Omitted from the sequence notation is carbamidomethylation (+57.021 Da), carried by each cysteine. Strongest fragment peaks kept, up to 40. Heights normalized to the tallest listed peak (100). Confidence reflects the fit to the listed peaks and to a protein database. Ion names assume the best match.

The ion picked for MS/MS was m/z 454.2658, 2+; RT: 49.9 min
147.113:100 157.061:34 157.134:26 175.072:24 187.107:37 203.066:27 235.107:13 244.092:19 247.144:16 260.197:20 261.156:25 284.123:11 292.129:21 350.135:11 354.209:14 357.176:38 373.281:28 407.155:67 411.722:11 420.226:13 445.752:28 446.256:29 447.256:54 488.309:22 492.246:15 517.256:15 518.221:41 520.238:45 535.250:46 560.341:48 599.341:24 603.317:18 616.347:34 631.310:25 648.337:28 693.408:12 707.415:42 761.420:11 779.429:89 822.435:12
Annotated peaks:
147.113	y1
260.197	y2
373.281	y3
488.309	y4
779.429	y6
420.226	b3
535.250	b4
648.337	b5
761.420	b6
599.341	y5-NH3
518.221	b4-NH3
631.310	b5-NH3
445.752	precursor-NH3++
357.176	QDL internal
407.155	YQD internal
520.238	YQDL internal
446.256	precursor-NH3++ M+1
Top hit: KYQDLIK - 0.99
Theoretical neutral mass: 906.5175 Da
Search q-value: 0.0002
Source protein: Small ribosomal subunit protein uS15 (rpsO, Q6MMS3)
Residues: 77-83
Protein's organism: Bdellovibrio bacteriovorus
Order taken from the database: Y2-Q3

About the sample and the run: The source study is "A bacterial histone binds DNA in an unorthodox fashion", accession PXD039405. Protease: trypsin. Precursor fragmentation: HCD.